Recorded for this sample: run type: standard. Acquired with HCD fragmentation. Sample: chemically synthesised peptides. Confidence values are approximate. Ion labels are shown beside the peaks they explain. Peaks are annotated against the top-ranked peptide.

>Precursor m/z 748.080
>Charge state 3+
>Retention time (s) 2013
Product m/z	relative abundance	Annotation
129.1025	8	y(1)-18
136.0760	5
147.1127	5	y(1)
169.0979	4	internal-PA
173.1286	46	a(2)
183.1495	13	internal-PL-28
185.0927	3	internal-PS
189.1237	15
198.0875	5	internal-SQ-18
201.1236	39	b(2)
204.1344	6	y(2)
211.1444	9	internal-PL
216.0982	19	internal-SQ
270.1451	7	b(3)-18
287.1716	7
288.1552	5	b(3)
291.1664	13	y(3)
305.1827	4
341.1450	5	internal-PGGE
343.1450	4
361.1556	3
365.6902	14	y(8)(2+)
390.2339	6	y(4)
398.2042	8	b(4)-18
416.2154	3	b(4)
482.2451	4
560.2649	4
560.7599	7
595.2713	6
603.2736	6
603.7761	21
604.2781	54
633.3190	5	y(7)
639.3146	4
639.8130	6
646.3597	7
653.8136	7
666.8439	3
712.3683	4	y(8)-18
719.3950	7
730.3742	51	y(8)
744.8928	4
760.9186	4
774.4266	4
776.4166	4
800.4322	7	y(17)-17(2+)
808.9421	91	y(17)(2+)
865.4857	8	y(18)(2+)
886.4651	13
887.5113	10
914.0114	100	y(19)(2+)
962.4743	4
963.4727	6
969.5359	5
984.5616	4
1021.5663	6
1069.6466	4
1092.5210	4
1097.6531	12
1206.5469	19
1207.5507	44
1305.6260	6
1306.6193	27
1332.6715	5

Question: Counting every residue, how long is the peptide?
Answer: Peptide length = 23 residues.

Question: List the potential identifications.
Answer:
#1 SLSQPLPPRPSPAALPGGEVSGK (confidence 99%)

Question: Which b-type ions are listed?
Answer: b2, b3 and b4.

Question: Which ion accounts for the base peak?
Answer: The signal at m/z 914.0114 corresponds to y(19)(2+), namely the last 19 residues (PLPPRPSPAALPGGEVSGK), charge 2+.